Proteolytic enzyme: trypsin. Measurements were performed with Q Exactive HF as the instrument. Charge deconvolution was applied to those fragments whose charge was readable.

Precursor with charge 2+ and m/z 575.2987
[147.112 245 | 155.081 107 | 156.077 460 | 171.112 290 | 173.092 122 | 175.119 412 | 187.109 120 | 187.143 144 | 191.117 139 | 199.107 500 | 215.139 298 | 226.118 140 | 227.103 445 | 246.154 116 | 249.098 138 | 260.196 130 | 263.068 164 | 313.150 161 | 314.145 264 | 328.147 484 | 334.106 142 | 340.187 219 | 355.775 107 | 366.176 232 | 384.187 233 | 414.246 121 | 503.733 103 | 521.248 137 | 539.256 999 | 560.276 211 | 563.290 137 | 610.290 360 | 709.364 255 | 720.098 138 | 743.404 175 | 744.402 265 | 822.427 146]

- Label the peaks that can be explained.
    156.08 y1 +H
  314.15 y3 +SA
  539.26 y5 +PQ
  610.29 y6 +A
  709.36 y7 +V
  199.11 b2 +TP
  328.15 b3 +E
  521.25 y5-H2O
  171.11 a2
  226.12 int. PQ
  227.10 int. PE
  313.15 int. PQS
  340.19 int. PEI
  384.19 int. APQS

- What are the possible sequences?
  TPEIVAPQSAH - 0.99

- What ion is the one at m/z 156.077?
  The peak at m/z 156.077 is the ion y1, which here means the last residue (H), charge 1+.

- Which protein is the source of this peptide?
  Sphingosine-1-phosphate lyase 1 (SGPL1, O95470), residues 232 to 242.

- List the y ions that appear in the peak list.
  y1, y3, y5, y6 and y7.